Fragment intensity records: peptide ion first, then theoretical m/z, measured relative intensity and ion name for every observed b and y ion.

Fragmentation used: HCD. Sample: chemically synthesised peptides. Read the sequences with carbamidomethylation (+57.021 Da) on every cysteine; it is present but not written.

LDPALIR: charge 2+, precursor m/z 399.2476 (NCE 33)
401.287;100 (y3)
175.119;79 (y1)
288.203;42 (y2)
229.118;9 (b2)
326.171;4 (b3)

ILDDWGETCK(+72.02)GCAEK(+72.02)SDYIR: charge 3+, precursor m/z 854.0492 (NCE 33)
175.119;100 (y1)
653.325;74 (y5)
982.484;68 (y7)
853.441;57 (y6)
1053.521;56 (y8)
451.266;39 (y3)
1270.573;26 (y10)
288.203;24 (y2)
227.175;23 (b2)
566.293;20 (y4)
327.166;11 (y5^2)

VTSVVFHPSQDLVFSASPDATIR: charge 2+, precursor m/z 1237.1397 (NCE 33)
1703.860;100 (y16)
460.288;34 (y4)
1276.690;21 (y12)
1064.537;18 (y10)
1840.919;17 (y17)
387.224;16 (b4)
770.420;14 (b7)
175.119;10 (y1)
1606.807;10 (y15)
917.469;9 (y9)
759.400;8 (y7)
1163.605;8 (y11)
1987.987;8 (y18)
920.963;8 (y17^2)
672.367;7 (y6)
486.292;7 (b5)
1391.717;6 (y13)
288.155;5 (b3)
1197.590;5 (b11)
830.437;5 (y8)
994.497;4 (y18^2)
852.434;4 (y16^2)
633.361;4 (b6)
1310.674;4 (b12)
1519.775;4 (y14)
201.123;3 (b2)
1044.031;3 (y19^2)
1409.742;3 (b13)
1556.811;2 (b14)
1801.912;2 (b17)
288.203;2 (y2)
1137.082;2 (y21^2)
705.375;1 (b13^2)
389.251;1 (y3)

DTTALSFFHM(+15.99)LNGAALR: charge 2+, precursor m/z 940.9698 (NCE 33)
1167.514;100 (b10)
175.119;76 (y1)
389.167;63 (b4)
714.426;59 (y7)
998.520;52 (y9)
1292.657;42 (y11)
1379.689;38 (y12)
502.251;28 (b5)
499.764;27 (y9^2)
1145.588;27 (y10)
690.348;24 (y12^2)
861.461;22 (y8)
797.372;20 (b15^2)
589.283;20 (b6)
782.409;19 (y14^2)
318.130;19 (b3)
217.082;15 (b2)

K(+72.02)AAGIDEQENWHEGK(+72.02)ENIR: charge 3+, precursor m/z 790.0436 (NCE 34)
1054.528;100 (y8)
788.426;98 (y6)
343.198;82 (b3)
917.469;81 (y7)
272.160;71 (b2)
175.119;60 (y1)
1048.985;45 (y17^2)
1013.467;41 (y16^2)
1014.474;40 (b9)
1240.607;40 (y9)
928.414;36 (y14^2)
402.246;31 (y3)
400.219;27 (b4)
1354.650;27 (y10)
870.900;26 (y13^2)
1483.692;23 (y11)
1040.964;22 (b17^2)
531.289;22 (y4)
1084.504;21 (y18^2)
984.956;14 (y15^2)
288.203;14 (y2)
731.405;12 (y5)
527.767;11 (y8^2)
742.350;10 (y11^2)
806.379;9 (y12^2)
677.829;9 (y10^2)

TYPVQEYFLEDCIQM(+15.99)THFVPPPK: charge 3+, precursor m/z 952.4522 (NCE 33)
438.271;100 (y4)
341.218;52 (y3)
244.166;51 (y2)
147.113;29 (y1)
265.118;17 (b2)
1585.750;13 (y13)
589.298;9 (b5)
171.113;7 (y3^2)

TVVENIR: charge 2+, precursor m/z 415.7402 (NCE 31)
630.357;100 (y5)
201.123;29 (b2)
175.119;21 (y1)
531.289;18 (y4)
402.246;9 (y3)
729.425;2 (y6)
315.682;2 (y5^2)
288.203;1 (y2)
300.192;1 (b3)
365.216;1 (y6^2)
429.234;1 (b4)
266.148;1 (y4^2)